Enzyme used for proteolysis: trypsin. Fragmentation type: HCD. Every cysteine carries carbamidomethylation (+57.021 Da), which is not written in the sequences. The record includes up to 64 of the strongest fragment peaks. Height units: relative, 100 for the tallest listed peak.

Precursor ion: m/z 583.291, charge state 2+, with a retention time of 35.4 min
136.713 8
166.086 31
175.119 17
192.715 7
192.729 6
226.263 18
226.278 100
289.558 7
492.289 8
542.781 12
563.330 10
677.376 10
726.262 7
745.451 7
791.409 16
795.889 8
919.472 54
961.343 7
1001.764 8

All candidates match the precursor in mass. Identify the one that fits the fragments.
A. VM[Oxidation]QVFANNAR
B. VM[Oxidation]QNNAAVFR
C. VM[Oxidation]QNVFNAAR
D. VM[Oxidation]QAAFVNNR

Best fit: B

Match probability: 0.99
Matched peaks: y1 175.119, y4 492.289, y5 563.330, y6 677.376, y7 791.409, y8 919.472